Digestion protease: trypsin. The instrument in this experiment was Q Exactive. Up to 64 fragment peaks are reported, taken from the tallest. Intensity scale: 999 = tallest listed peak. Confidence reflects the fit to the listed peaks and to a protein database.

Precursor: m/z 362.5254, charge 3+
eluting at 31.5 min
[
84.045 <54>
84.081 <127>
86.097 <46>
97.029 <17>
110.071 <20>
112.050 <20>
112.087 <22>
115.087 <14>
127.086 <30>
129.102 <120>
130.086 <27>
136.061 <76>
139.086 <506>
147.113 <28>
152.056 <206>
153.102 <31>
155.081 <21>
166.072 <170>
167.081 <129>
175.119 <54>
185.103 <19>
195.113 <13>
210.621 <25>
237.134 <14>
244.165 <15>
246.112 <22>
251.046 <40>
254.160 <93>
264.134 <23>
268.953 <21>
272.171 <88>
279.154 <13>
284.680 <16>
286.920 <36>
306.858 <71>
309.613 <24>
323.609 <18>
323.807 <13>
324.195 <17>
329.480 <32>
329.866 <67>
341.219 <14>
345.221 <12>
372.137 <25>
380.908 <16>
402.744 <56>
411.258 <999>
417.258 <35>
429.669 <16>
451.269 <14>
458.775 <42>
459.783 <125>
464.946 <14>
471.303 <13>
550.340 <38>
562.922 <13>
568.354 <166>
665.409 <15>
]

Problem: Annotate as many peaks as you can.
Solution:
- 175.119: y1+
- 272.171: y2+
- 471.303: y4+
- 568.354: y5+
- 284.680: y5++
- 411.258: y7++
- 459.783: y8++
- 306.858: y8+++
- 254.160: y2-H2O+
- 402.744: y7-NH3++
- 451.269: y8-NH3++
- 167.081: b2-H3PO4+
- 264.134: b3-H3PO4+
- 210.621: b4-H3PO4++
- 329.866: prec-H3PO4+++
- 195.113: int PP
- 550.340: int PRPAK
- 84.081: Imm-K-NH3
- 112.087: Imm-R-NH3

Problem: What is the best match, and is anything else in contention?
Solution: S(ph)PPRPAKPR, 99%